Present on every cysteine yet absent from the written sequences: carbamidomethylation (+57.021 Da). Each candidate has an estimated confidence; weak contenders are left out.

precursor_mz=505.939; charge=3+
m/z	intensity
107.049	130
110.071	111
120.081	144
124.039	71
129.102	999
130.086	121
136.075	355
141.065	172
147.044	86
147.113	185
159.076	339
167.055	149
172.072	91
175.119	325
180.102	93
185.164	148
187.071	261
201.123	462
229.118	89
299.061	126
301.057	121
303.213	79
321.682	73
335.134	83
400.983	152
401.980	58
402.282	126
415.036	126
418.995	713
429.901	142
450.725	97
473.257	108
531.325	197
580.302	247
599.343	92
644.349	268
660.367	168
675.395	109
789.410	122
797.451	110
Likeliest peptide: DLKLEQEEEVKR
Est. probability: 99%
Other contenders: -
Modified residues: none | Formula: C64H110N18O24 | Calculated mass: 1514.7940 Da | Share of listed intensity explained: 33% | Bond coverage: 9 of 11 | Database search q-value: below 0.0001 | Protein: Cilia- and flagella-associated protein 45 (100119909, A0A7M7HGM2) | Residues: 159-170 | Species: Nasonia vitripennis | Order not fixed by the main ion series: D1-L2, L4-E5
Peaks accounted for: {"175.119": "y1", "201.123": "a2", "229.118": "b2", "303.213": "y2", "321.682": "y5-H2O^2+", "402.282": "y3", "429.901": "y10^3+", "450.725": "y7-NH3^2+", "531.325": "y4", "580.302": "y9^2+", "599.343": "b5", "644.349": "y10^2+", "660.367": "y5", "789.410": "y6"}

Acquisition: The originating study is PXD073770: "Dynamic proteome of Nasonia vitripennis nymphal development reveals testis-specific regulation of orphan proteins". Sample origin: Nasonia vitripennis. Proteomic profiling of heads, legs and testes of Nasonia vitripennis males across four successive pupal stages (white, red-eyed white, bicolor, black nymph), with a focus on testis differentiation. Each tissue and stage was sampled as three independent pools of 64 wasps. For digestion, trypsin was used. MS used: Q Exactive HF.